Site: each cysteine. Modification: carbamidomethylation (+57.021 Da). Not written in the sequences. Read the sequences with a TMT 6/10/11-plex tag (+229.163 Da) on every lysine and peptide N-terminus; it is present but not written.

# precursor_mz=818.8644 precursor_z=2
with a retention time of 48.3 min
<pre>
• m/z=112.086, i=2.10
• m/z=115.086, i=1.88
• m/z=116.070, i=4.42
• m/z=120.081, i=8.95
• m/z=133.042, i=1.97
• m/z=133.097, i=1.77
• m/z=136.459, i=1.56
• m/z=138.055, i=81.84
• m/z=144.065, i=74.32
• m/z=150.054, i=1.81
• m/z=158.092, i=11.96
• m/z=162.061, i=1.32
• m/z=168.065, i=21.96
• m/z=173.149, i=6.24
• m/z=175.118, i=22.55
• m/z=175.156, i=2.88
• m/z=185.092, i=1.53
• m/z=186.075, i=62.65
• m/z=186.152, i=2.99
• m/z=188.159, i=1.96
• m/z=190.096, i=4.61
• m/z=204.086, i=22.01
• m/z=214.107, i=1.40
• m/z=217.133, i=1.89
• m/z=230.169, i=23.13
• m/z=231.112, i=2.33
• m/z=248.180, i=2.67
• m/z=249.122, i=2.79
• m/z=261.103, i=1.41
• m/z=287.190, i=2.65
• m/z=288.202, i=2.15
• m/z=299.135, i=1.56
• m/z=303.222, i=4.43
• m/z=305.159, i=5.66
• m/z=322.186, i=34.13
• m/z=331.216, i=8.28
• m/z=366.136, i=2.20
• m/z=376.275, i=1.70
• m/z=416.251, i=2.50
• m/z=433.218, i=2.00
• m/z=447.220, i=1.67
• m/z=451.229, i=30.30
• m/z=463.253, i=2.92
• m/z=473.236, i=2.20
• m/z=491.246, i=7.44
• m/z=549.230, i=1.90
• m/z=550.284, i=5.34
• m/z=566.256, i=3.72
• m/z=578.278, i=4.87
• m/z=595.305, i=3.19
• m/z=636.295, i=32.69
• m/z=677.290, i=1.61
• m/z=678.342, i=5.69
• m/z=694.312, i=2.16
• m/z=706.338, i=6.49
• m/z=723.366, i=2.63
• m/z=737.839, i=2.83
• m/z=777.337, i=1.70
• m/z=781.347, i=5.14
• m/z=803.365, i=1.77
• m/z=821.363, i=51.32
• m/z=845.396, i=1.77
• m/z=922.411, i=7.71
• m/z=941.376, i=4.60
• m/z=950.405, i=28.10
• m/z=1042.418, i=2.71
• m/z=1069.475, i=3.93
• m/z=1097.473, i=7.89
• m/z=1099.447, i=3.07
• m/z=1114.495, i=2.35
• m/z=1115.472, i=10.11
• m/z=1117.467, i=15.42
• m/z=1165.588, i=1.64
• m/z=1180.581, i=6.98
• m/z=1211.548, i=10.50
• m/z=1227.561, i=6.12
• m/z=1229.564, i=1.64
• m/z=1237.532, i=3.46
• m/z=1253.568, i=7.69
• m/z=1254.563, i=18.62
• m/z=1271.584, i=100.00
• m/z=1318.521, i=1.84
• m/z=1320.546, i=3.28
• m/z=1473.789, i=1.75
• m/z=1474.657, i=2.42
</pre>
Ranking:
1) TCSQDEFR, carrying O-linked sugar of composition HexNAc1Hex1 (+365.132 Da) at an undetermined site	highly likely
Observed mass: 1635.714 Da
Assigned peaks: 1271.584 is Y0; 138.055 is oxonium HexNAc fragment; 144.065 is oxonium HexNAc fragment; 186.075 is oxonium HexNAc-H2O; 821.363 is b5; 322.186 is y2; 636.295 is Y0 2+; 451.229 is y3; 950.405 is b6; 230.169 is tag ion; 175.118 is y1; 204.086 is oxonium HexNAc; 168.065 is oxonium HexNAc-2H2O; 158.092 is y1-NH3; 120.081 is imm F; 331.216 is b1; 1097.473 is b7; 922.411 is a6; 491.246 is b2; 706.338 is b4; 678.342 is a4; 305.159 is y2-NH3; 550.284 is a3; 781.347 is y6; 578.278 is b3; 941.376 is y7; 303.222 is a1; 1069.475 is a7; 566.256 is y4; 463.253 is a2; 737.839 is Y1 2+; 1474.657 is Y1; 366.136 is oxonium HexHexNAc; 473.236 is b2-H2O; 694.312 is y5; 112.086 is imm R-NH3; 433.218 is y3-H2O; 133.042 is imm C(cam); 549.230 is y4-NH3; 677.290 is y5-NH3

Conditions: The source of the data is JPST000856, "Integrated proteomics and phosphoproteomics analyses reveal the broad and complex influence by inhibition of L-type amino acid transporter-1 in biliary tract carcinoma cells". Sample source (organism): Homo sapiens. Proteolytic enzyme: trypsin. Recorded on Q Exactive.